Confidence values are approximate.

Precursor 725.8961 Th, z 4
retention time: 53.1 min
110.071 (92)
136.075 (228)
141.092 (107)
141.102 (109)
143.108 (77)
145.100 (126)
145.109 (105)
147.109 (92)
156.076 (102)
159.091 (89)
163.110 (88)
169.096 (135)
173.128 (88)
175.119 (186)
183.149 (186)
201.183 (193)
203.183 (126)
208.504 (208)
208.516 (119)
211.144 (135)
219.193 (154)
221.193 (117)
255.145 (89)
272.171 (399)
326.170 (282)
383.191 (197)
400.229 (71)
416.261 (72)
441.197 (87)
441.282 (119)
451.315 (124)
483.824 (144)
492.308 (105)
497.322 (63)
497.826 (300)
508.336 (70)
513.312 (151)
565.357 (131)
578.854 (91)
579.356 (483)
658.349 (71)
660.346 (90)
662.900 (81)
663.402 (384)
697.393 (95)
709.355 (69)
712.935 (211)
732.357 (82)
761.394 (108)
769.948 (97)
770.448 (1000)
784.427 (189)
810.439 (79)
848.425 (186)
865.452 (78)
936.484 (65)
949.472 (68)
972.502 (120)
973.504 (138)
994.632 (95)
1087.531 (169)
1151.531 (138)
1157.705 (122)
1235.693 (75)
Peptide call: [iTRAQ8plex]-SK[iTRAQ8plex]GIYPAVDPLDSTSTM[Oxidation]LQPR
Confidence in the match: high, 99%
Modified residues: an iTRAQ 8-plex tag on the N-terminus, an iTRAQ 8-plex tag on K2 and oxidation on M17
Chemical formula: C113[13C]14H210N32[15N]2O40S
Calculated monoisotopic mass: 2899.5575 Da
Precursor error: -0.7 ppm
Neutral mass: 2899.555 Da
Annotated peaks:
m/z 136.075: Imm-Y
m/z 141.102: internal PA-CO
m/z 169.096: internal PA
m/z 175.119: y1
m/z 183.149: internal PL-CO
m/z 211.144: internal PL
m/z 255.145: y2-NH3
m/z 272.171: y2
m/z 326.170: internal DPL
m/z 383.191: internal PAVD
m/z 400.229: y3
m/z 441.197: internal DPLD
m/z 441.282: b3++
m/z 497.826: b4++
m/z 513.312: y4
m/z 579.356: b5++
m/z 660.346: y5
m/z 663.402: b7++
m/z 697.393: y6-CH4SO
m/z 712.935: b8++
m/z 761.394: y6
m/z 770.448: b9++
m/z 784.427: y7-CH4SO
m/z 848.425: y7
m/z 949.472: y8
m/z 972.502: y9-CH4SO
m/z 973.504: y9-CH4SO M+1
m/z 1087.531: y10-CH4SO
m/z 1151.531: y10
m/z 1157.705: b5

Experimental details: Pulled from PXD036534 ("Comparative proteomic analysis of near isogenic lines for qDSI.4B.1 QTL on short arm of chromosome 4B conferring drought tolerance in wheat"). Sample: Triticum aestivum. Flag leaf protein extracted in SDS buffer, chloroform/methanol precipitated, trypsin digested, reduced/alkylated (TCEP/MMTS), iTRAQ 8-plex labelled and pooled; high-pH C18 fractionation into 12 fractions; nanoLC C18 on Q Exactive HF, data-dependent MS/MS. Sample details: strain: near-isogenic line pair qDSI.4B.1-8; material: flag leaf; time: 7 days after anthesis; fraction: 8. Proteins were proteolysed with trypsin. Measurements were performed with Q Exactive HF as the instrument.